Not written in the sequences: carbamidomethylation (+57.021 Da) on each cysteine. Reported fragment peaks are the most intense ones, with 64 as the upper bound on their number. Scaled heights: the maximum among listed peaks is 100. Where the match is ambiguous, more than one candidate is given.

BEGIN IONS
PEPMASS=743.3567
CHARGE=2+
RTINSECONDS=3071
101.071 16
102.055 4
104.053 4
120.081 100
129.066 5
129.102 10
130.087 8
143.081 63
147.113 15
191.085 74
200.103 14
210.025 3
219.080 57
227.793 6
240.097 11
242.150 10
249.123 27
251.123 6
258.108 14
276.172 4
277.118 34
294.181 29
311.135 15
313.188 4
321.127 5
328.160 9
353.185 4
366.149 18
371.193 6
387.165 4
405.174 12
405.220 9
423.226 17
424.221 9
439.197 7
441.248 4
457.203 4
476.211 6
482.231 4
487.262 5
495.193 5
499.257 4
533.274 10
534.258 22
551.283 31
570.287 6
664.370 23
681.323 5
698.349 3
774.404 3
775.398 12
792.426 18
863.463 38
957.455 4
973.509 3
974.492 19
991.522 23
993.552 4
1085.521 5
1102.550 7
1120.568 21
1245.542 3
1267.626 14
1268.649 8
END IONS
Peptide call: SMFEQAQIQEFK, very strong, 99%
Modified residues: none; Molecular formula: C66H100N16O21S; Mass error: +1.3 ppm; Backbone bonds with an ion: 10 of 11; Source protein: Myosin regulatory light chain 2, atrial isoform (Myl7, Q9QVP4); Position in protein: 27-38; Organism: Mus musculus; Termini: one end was not made by the enzyme; Residues whose order the peaks leave open: S1-M2
Matched peaks: 101.071 (immonium Q) | 102.055 (immonium E) | 104.053 (immonium M) | 120.081 (immonium F) | 129.102 (y1-H2O) | 130.087 (y1-NH3) | 147.113 (y1) | 191.085 (a2) | 200.103 (internal QA) | 219.080 (b2) | 240.097 (internal EQ-H2O) | 242.150 (internal QI) | 249.123 (internal FE-CO) | 258.108 (internal EQ) | 276.172 (y2-H2O) | 277.118 (internal FE) | 294.181 (y2) | 313.188 (internal AQI) | 328.160 (internal QAQ) | 353.185 (internal IQE-H2O) | 366.149 (b3) | 371.193 (internal IQE) | 387.165 (internal FEQ-H2O) | 405.174 (internal FEQ) | 423.226 (y3) | 441.248 (internal QAQI) | 457.203 (internal EQAQ) | 476.211 (internal FEQA) | 487.262 (y8-H2O 2+) | 495.193 (b4) | 533.274 (y4-H2O) | 534.258 (y4-NH3) | 551.283 (y4) | 664.370 (y5) | 775.398 (y6-NH3) | 792.426 (y6) | 863.463 (y7) | 973.509 (y8-H2O) | 974.492 (y8-NH3) | 991.522 (y8) | 1102.550 (y9-H2O) | 1120.568 (y9) | 1267.626 (y10)

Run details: Sample source (organism): Mus musculus. Sample details: strain: PWK/PhJ; material: heart. Protease for the digest: trypsin. Recorded with HCD fragmentation (instrument: Orbitrap Exploris 480).